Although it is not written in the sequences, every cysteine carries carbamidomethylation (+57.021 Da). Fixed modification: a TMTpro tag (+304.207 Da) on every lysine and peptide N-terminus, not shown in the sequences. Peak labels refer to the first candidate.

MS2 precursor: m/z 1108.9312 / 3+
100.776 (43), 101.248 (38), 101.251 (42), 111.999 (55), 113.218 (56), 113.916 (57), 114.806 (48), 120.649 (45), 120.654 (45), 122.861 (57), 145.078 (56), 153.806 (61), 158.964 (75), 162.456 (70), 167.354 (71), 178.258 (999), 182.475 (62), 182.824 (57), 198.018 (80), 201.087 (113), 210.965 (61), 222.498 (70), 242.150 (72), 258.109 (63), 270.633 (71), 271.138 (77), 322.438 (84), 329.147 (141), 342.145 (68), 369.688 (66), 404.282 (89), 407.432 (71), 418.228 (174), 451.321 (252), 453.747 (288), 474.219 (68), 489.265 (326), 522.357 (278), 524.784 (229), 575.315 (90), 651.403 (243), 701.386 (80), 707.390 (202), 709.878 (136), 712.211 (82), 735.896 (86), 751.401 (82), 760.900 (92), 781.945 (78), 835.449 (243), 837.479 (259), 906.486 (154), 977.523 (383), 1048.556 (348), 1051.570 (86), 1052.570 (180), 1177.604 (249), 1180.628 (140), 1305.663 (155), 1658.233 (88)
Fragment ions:
451.321: y1
522.357: y2
651.403: y3
837.479: y4
1052.570: y6
1180.628: y7
404.282: b1
707.390: b4
835.449: b5
906.486: b6
977.523: b7
1048.556: b8
1177.604: b9
1305.663: b10
271.138: internal-QAA
329.147: internal-AEQ
Peptide candidates:
* VSTDQAAAEQLTLAQAELQSQWEAK (secure, 99%)
Modifications: only the fixed ones; Elemental formula: C132[13C]14H236N34[15N]4O49; Precursor error: +6.7 ppm; Protein: FK506-binding protein 15 (Fkbp15, Q6P9Q6); Position in protein: 782-806; Protein's organism: Mus musculus; Observed mass: 3323.772 Da; Order not fixed by the main ion series: S2-D4, L11-L18, S20-Q21

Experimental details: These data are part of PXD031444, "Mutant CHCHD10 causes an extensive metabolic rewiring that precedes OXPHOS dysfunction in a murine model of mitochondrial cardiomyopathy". The sample comes from Mus musculus. Experimental condition: material: heart. Proteins were cut into peptides with trypsin. Instrument: Orbitrap Fusion Lumos; fragmentation: HCD.